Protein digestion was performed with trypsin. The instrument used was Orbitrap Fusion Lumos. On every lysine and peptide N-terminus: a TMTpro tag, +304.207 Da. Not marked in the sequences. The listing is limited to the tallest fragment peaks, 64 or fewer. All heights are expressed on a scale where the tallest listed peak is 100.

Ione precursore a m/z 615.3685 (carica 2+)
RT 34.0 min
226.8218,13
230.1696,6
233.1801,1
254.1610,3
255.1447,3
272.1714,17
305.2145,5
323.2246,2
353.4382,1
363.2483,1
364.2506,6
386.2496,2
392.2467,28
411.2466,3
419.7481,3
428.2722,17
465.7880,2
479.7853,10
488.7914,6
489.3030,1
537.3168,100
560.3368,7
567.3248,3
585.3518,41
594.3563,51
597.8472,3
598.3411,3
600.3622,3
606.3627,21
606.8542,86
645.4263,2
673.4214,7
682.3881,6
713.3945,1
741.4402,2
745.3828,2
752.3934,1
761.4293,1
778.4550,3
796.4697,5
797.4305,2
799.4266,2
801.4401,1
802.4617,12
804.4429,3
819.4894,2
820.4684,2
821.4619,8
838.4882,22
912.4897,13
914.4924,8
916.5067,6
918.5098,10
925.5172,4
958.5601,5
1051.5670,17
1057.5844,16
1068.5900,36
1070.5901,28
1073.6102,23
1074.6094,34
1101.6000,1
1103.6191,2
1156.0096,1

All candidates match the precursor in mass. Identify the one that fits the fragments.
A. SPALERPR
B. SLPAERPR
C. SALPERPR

SPALERPR, listed as A. b and y ion matches: 12 for A, 9 for B and 9 for C.

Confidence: 99%
Fragment matches:
mz,ion
272.1714,y2+
428.2722,y3+
741.4402,y6+
838.4882,y7+
419.7481,y7++
392.2467,b1+
489.3030,b2+
560.3368,b3+
673.4214,b4+
802.4617,b5+
958.5601,b6+
479.7853,b6++
254.1610,y2-H2O+
255.1447,y2-NH3+
411.2466,y3-NH3+
821.4619,y7-NH3+
364.2506,a1+
645.4263,a4+
606.3627,prec-H2O++
606.8542,prec-NH3++
567.3248,int(PALER)
305.2145,tag ion